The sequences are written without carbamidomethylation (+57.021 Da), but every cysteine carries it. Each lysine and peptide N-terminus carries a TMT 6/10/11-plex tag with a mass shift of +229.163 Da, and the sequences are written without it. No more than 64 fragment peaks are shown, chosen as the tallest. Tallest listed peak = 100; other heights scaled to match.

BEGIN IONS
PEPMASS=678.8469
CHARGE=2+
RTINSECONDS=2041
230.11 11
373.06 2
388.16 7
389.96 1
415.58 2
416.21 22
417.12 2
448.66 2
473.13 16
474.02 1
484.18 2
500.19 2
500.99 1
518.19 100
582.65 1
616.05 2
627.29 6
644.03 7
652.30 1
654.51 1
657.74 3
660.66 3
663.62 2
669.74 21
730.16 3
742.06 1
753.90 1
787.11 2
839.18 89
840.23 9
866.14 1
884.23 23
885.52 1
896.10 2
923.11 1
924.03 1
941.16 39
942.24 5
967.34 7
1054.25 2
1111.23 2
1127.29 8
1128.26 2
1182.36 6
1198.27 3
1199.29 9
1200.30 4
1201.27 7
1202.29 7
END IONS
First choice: WGPGPDGASGAR, probability 0.99
Mods: only the fixed ones; Calculated mass: 1355.6785 Da; Precursor error: +0.5 ppm; Taxon: Mus musculus; Measured neutral mass: 1355.679 Da; Stretches of unproven order: P5-D6, G7-A8, G10-A11
Fragment matches:
m/z 388.16: a1
m/z 416.21: b1
m/z 417.12: b1 isotope
m/z 473.13: b2
m/z 474.02: b2 isotope
m/z 518.19: y6
m/z 627.29: b4
m/z 669.74: p-H2O++
m/z 730.16: y8
m/z 787.11: y9
m/z 839.18: b6
m/z 840.23: b6 isotope
m/z 884.23: y10
m/z 941.16: y11
m/z 942.24: y11 isotope
m/z 967.34: b8
m/z 1054.25: b9
m/z 1182.36: b11

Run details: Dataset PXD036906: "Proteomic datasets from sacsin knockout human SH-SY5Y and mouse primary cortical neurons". The sample was obtained from Mus musculus. Protein cleavage by trypsin. The fragmentation method was CID. Expect fragment mass errors of up to 0.5 m/z.